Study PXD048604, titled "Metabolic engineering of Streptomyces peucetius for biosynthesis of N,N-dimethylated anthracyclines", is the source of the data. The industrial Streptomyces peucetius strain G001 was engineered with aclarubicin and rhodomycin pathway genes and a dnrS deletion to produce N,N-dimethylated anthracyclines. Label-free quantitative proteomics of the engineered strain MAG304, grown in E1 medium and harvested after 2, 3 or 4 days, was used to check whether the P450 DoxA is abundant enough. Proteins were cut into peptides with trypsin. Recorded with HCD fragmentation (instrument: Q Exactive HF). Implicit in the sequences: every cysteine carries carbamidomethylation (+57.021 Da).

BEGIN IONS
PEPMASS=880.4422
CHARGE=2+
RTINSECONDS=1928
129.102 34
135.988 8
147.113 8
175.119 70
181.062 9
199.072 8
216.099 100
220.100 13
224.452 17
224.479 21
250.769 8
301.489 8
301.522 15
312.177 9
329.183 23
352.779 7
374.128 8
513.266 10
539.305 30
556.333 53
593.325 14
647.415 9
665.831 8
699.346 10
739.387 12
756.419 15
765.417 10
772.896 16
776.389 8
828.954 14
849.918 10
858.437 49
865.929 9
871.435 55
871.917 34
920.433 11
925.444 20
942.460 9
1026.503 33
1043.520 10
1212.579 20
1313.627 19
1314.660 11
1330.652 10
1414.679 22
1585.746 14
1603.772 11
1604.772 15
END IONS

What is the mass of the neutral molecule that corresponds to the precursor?
It comes to 1758.870 Da, via (m/z − 1.00728) × 2.

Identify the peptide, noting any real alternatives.
SQITTWTGEAEPQRR
ID confidence: 99%

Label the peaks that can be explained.
- y1, 175.119
- y4, 556.333
- y6, 756.419
- y9, 1043.520
- y11, 1330.652
- y11^2+, 665.831
- y13^2+, 772.896
- b2, 216.099
- b3, 329.183
- y4-17, 539.305
- y6-17, 739.387
- y8-17, 925.444
- y9-17, 1026.503
- y10-17, 1212.579
- y11-17, 1313.627
- y12-17, 1414.679
- b2-17, 199.072
- b5-18, 513.266
- b6-18, 699.346
- p-18^2+, 871.435

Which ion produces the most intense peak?
m/z 216.099 is labelled b2, which refers to the first 2 residues (SQ), charge 1+.

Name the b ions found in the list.
b2 and b3.

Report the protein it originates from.
Long-chain fatty acid--CoA ligase (OGH68_18120, A0ABY6IBG2), residues 26 to 40.

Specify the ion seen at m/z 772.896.
m/z 772.896 represents y13^2+, namely the last 13 residues (ITTWTGEAEPQRR), charge 2+.